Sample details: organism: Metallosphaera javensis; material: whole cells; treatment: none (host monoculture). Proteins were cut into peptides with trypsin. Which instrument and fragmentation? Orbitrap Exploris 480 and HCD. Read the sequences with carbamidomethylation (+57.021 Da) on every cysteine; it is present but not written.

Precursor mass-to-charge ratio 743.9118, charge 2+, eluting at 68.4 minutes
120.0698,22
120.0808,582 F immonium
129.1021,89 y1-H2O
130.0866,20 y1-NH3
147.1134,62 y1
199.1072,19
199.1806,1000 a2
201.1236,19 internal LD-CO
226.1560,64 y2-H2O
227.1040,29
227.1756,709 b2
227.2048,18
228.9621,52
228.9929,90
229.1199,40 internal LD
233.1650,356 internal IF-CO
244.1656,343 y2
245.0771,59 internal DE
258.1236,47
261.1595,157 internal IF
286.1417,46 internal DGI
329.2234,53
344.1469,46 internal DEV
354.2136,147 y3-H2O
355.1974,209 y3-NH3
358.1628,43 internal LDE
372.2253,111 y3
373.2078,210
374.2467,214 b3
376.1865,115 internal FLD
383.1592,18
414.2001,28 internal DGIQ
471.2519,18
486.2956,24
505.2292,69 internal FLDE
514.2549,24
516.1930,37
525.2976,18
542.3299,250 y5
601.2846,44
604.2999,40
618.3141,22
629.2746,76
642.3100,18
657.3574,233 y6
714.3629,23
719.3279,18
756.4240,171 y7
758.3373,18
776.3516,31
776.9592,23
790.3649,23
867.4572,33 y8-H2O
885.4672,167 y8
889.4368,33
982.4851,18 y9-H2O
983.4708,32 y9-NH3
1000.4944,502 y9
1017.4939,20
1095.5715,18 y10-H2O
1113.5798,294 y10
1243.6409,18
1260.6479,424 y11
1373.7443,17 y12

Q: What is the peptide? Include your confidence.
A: LIFLDEVDGIQPK (99%)

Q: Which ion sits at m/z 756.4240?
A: mz=756.4240; ion=y7; description=the last 7 residues (VDGIQPK), charge 1+